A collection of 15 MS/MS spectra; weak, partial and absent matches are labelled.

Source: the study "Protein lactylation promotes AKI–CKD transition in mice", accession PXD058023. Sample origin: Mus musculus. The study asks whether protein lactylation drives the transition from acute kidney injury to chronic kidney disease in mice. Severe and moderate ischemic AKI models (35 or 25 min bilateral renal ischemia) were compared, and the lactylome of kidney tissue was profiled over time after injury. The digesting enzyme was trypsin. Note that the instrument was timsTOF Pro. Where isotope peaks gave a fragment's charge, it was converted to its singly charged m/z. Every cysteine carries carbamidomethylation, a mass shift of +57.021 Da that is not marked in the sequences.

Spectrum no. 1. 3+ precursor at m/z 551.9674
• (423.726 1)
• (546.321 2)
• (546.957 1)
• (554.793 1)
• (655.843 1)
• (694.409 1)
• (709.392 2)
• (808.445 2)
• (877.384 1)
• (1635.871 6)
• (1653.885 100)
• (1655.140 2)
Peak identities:
p 1653.885
b7 808.445
y5 709.392
y4 546.321
b9 2+ 554.793
y6 2+ 423.726
b6 694.409
Best candidate: NRPINVNHYANK[+86.0368]K
Reliability: 35%
Lower-ranked matches: something unlisted (prob. 65%)
Observed mass: 1652.880 Da

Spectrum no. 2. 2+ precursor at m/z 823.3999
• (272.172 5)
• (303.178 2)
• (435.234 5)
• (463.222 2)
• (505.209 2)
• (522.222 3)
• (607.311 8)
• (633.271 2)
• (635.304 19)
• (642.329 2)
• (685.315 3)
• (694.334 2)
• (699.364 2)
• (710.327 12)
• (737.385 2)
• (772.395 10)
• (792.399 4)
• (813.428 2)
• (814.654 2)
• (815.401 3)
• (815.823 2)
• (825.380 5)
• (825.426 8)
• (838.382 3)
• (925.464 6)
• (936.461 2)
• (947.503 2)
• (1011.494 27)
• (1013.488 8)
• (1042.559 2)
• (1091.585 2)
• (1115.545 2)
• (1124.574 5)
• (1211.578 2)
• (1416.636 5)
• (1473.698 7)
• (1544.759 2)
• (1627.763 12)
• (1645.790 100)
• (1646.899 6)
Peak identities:
p 1645.790
y7 1011.494
b6 635.304
y5 710.327
a6 607.311
y11 1473.698
y2 272.172
y8 1124.574
y3 435.234
b5 522.222
y10-NH3 2+ 685.315
y12 1544.759
int. SDFI 463.222
b8 936.461
b10 1211.578
Best candidate: TASDFISK[+86.0368]M[+15.9949]QYPR
Reliability: 90%
Mass error: +2.1 ppm
From protein: Gelsolin (Gsn, P13020)
Observed mass: 1644.785 Da
Residues the ladder does not order: S3-F5, S7-K8, M9-Q10, P12-R13

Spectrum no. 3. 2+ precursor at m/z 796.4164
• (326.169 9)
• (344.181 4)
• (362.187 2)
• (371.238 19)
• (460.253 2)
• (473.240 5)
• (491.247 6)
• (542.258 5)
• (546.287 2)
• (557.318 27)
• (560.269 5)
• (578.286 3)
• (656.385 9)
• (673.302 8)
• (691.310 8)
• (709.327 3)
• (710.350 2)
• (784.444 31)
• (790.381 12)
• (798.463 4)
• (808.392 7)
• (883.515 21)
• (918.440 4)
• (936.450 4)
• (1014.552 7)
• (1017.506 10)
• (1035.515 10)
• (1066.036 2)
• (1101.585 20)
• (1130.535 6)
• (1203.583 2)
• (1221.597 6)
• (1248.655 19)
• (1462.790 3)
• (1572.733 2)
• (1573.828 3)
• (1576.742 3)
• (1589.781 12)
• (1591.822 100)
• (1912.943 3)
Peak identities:
p 1591.822
y6 784.444
y4 557.318
y7 883.515
y9 1101.585
y10 1248.655
y3 371.238
b6-H2O 790.381
b8-H2O 1017.506
b8 1035.515
b2-H2O 326.169
y5 656.385
b5-H2O 691.310
y8 1014.552
b6 808.392
b3 491.247
b9 1221.597
b4-H2O 560.269
b3-H2O 473.240
b2 344.181
b7-H2O 918.440
b7 936.450
b5 709.327
b4 578.286
y11 1462.790
b9-H2O 1203.583
Best candidate: EK[+86.0368]FSMVQVWPVR
Reliability: 90%
Mass error: -2.9 ppm
From protein: V-type proton ATPase catalytic subunit A (Atp6v1a, P50516)
Observed mass: 1590.818 Da
Residues the ladder does not order: P10-R12

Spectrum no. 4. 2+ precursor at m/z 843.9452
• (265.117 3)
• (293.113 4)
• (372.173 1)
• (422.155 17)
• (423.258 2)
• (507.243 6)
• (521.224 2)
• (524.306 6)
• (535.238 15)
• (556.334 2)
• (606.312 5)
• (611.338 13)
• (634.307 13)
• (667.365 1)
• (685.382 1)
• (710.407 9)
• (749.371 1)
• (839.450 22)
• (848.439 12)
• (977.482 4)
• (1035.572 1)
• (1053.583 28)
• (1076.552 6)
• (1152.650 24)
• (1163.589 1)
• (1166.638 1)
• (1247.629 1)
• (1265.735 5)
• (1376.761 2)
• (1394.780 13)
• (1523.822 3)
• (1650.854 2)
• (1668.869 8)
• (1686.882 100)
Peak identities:
p 1686.882
y8 1053.583
y9 1152.650
y7 839.450
b3 422.155
b4 535.238
b5 634.307
y11 1394.780
y5 611.338
b6 848.439
y6 710.407
y4 524.306
b8 1076.552
a4 507.243
y10 1265.735
a5 606.312
b2 293.113
b7 977.482
y12 1523.822
a2 265.117
y3 423.258
y11-H2O 1376.761
int. EIVK[+86.0368] 556.334
b9 1163.589
y8-H2O 1035.572
Best candidate: YEEIVK[+86.0368]EVSTYIK
Reliability: 90%
Mass error: -0.3 ppm
From protein: Elongation factor 1-alpha 1 (Eef1a1, P10126)
Observed mass: 1685.876 Da
Residues the ladder does not order: Y11-K13

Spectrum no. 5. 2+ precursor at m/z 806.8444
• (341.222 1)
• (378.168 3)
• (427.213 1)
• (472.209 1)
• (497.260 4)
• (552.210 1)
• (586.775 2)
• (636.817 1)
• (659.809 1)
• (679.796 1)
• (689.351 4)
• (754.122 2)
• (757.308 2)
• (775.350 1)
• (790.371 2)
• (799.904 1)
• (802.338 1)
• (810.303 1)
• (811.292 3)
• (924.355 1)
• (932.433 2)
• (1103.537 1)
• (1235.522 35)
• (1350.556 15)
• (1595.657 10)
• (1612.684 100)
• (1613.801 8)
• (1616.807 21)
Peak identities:
p 1612.684
y9 1235.522
y10 1350.556
b5 689.351
b3 378.168
b7 932.433
y11 2+ 757.308
y6 810.303
y4 552.210
Best candidate: VYDPK[+86.0368]NEEDDM[+15.9949]R
Reliability: 90%
Mass error: +1.2 ppm
From protein: Nucleobindin-1 (Nucb1, Q02819)
Observed mass: 1611.674 Da
Residues the ladder does not order: P4-K5, D9-R12

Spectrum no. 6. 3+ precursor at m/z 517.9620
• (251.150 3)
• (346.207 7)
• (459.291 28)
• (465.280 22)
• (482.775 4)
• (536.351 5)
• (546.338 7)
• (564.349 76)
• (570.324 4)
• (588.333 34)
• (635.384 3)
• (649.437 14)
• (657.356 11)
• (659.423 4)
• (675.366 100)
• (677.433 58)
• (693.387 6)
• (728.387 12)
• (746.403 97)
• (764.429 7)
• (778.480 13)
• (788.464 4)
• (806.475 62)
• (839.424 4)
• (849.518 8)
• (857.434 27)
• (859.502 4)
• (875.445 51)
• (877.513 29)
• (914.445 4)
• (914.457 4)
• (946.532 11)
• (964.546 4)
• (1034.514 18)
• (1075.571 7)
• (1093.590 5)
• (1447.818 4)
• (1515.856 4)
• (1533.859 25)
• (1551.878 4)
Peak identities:
y6 675.366
y7 746.403
b4 564.349
b6 806.475
b5 677.433
y8 875.445
y5 588.333
b7 877.513
y4 459.291
y8-H2O 857.434
b3 465.280
a5 649.437
a6 778.480
y7-H2O 728.387
b8-H2O 946.532
y6-H2O 657.356
a7 849.518
b4-H2O 546.338
y3 346.207
b9-H2O 1075.571
a4 536.351
b9 1093.590
b5-H2O 659.423
b6-H2O 788.464
b8 964.546
p 1551.878
b7-H2O 859.502
y5-H2O 570.324
b8 2+ 482.775
b2 251.150
Best candidate: LHK[+86.0368]VIEASEIQAK
Reliability: 90%
Mass error: -1.7 ppm
Observed mass: 1550.864 Da
Residues the ladder does not order: L1-H2, Q11-K13

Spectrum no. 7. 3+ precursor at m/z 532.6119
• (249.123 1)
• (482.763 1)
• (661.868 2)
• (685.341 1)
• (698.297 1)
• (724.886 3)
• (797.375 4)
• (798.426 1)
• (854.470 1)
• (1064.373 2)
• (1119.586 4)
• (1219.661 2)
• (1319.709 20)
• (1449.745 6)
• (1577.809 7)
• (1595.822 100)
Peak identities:
p 1595.822
y10 1319.709
y8 1119.586
y11 2+ 724.886
a2 249.123
y6 854.470
y7-H2O 2+ 482.763
Best candidate: FETVHQIHK[+86.0368]QDK
Reliability: 30%
Lower-ranked matches: FETVHQIHKQDK[+86.0368] (prob. 5%); something unlisted (prob. 65%)
Same sequence; the site is what is uncertain.
Observed mass: 1594.814 Da

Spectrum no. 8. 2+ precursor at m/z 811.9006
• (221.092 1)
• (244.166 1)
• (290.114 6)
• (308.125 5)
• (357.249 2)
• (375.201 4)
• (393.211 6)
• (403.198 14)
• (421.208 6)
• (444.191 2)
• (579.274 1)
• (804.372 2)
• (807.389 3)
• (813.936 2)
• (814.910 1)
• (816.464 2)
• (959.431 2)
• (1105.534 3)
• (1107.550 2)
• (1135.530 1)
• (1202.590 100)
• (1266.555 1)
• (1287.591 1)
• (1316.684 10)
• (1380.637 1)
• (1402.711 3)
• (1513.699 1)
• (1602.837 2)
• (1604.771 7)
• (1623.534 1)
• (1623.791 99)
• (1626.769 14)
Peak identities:
y9 1202.590
b4-H2O 403.198
b3-H2O 290.114
a4 393.211
b4 421.208
b3 308.125
y8 1105.534
y11 1402.711
y3 357.249
y6 816.464
y2 244.166
b2 221.092
b10 1266.555
Best candidate: GYSIPECQK[+72.0211]MLPK
Reliability: 70%
Lower-ranked matches: something unlisted (prob. 30%)
Observed mass: 1621.787 Da

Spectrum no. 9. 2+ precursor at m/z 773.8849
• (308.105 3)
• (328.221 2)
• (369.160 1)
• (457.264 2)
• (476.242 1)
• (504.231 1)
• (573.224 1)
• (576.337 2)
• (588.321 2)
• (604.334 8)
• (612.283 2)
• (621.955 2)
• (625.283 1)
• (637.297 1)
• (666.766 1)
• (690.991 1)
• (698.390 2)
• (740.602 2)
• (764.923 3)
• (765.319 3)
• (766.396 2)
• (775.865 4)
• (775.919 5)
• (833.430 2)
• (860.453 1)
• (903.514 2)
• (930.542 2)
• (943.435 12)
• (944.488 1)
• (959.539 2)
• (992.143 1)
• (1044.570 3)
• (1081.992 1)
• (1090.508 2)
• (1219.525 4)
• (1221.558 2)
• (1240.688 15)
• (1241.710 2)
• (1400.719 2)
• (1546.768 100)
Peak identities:
y8 943.435
b4 604.334
y10 1219.525
a4 576.337
b2 328.221
b3 457.264
y9 1090.508
y4 504.231
Best candidate: K[+86.0368]IEFPMPNEEAR
Reliability: 40%
Lower-ranked matches: something unlisted (prob. 60%)
Observed mass: 1545.755 Da

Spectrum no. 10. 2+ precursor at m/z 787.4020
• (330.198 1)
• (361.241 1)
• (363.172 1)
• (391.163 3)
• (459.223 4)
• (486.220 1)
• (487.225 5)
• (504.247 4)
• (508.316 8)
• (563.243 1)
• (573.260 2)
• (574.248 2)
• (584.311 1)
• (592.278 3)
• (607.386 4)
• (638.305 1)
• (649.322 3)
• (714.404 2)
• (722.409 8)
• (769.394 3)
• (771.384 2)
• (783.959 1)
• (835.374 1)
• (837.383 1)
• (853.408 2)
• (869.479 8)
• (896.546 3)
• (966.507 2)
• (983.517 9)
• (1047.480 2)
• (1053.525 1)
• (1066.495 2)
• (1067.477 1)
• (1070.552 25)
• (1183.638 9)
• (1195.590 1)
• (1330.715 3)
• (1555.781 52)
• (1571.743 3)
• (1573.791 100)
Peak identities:
p 1573.791
y8 1070.552
y7 983.517
y9 1183.638
y5 722.409
y6 869.479
y3 508.316
b4-NH3 487.225
b4 504.247
y4 607.386
y10 1330.715
b3 391.163
b9 1066.495
b5-NH3 574.248
b5-H2O 573.260
y7-NH3 966.507
a3 363.172
y2 361.241
y8-NH3 1053.525
b7-NH3 835.374
Best candidate: QDFLSNFDVFK[+86.0368]K
Reliability: 90%
Mass error: +4.5 ppm
From protein: Sodium-coupled monocarboxylate transporter 1 (Slc5a8, Q8BYF6)
Observed mass: 1572.789 Da
Residues the ladder does not order: Q1-D2, K11-K12

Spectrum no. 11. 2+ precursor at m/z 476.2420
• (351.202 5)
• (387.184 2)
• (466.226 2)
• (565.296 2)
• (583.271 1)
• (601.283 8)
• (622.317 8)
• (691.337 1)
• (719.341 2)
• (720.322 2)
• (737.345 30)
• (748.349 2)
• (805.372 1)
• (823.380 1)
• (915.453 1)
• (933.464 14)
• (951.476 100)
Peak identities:
p 951.476
y7 737.345
y6 622.317
b5 601.283
y3 351.202
y7-H2O 719.341
b6 748.349
y4 466.226
y7-NH3 720.322
y5 565.296
b3 387.184
b7 805.372
b5-H2O 583.271
Best candidate: K[+86.0368]DGVDFGK
Reliability: 90%
Mass error: -1.5 ppm
From protein: Fructose-bisphosphate aldolase B (Aldob, Q91Y97)
Observed mass: 950.469 Da
Residues the ladder does not order: none

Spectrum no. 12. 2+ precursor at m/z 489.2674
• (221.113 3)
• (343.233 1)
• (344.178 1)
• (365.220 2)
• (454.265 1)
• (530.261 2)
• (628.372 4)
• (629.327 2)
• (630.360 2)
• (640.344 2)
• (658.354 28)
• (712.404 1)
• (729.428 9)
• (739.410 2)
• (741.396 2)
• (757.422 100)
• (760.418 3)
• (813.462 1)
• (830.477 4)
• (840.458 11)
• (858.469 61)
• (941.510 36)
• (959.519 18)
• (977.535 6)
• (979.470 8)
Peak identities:
b5 757.422
b6 858.469
b4 658.354
b6-H2O 840.458
a5 729.428
a6 830.477
y2 221.113
b5-H2O 739.410
int. K[+86.0368]EWV 629.327
int. K[+86.0368]EW 530.261
a4 630.360
b4-H2O 640.344
b2 343.233
b3-H2O 454.265
int. K[+86.0368]E 344.178
Best candidate: KK[+86.0368]EWVTT
Reliability: 45%
Lower-ranked matches: K[+86.0368]KEWVTT (prob. 40%)
Same sequence; the site is what is uncertain.
From protein: Acyl-coenzyme A synthetase ACSM3, mitochondrial (Acsm3, Q3UNX5)
Observed mass: 976.520 Da

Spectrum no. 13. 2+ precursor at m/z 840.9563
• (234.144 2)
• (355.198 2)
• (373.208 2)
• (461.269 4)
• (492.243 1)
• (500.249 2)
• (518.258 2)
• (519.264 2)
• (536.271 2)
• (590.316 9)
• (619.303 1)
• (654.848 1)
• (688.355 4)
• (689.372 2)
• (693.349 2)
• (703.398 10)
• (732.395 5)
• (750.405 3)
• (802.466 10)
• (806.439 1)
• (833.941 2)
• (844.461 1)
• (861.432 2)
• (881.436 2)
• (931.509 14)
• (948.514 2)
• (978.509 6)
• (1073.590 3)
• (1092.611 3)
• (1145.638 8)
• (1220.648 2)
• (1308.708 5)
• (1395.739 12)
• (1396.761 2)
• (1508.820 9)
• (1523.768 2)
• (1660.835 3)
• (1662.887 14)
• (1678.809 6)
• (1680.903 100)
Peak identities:
p 1680.903
y8 931.509
y11 1395.739
y6 703.398
y7 802.466
y5 590.316
y12 1508.820
y9 1145.638
b8 978.509
y10 1308.708
b6-H2O 732.395
y4 461.269
b9-H2O 1073.590
b6 750.405
b7-H2O 861.432
y2 234.144
y11-H2O 2+ 689.372
b4-H2O 355.198
b5 536.271
b4 373.208
b10 1220.648
b5-H2O 518.258
y10 2+ 654.848
Best candidate: ATISYK[+86.0368]EVLEQVSK
Reliability: 90%
Mass error: -0.1 ppm
From protein: Acyl-CoA synthetase short-chain family member 3, mitochondrial (Acss3, Q14DH7)
Observed mass: 1679.898 Da
Residues the ladder does not order: A1-T2, Q11-V12, S13-K14

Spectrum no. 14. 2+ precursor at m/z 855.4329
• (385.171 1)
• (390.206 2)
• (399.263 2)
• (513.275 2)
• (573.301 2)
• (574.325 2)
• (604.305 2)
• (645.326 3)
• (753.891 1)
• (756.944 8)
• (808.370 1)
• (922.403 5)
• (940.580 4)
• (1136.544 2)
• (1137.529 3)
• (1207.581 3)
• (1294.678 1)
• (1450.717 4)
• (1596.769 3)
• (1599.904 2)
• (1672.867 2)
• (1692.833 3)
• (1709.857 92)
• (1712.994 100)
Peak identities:
p 1709.857
y8 922.403
y10 1207.581
y13 1596.769
b3 390.206
y5 513.275
y9 1136.544
b5 574.325
Best candidate: LFELAK[+86.0368]DYMHATGK
Reliability: 40%
Lower-ranked matches: something unlisted (prob. 60%)
Observed mass: 1708.851 Da

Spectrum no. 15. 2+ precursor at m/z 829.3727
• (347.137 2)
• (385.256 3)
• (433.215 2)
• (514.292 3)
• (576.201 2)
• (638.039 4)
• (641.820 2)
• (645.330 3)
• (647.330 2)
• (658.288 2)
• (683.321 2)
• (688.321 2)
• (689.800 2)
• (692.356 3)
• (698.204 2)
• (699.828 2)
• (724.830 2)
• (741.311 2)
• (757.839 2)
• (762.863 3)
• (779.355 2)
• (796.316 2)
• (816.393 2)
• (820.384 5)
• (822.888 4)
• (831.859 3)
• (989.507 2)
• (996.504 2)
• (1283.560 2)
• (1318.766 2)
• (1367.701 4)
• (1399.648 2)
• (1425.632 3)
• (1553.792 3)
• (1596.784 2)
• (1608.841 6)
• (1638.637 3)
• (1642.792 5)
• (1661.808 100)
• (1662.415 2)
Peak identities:
y3 385.256
y4 514.292
y5 645.330
b3 347.137
y10 2+ 699.828
Best candidate: MQSCYEK[+86.0368]MEPLR
Reliability: 40%
Lower-ranked matches: something unlisted (prob. 60%)
Observed mass: 1656.731 Da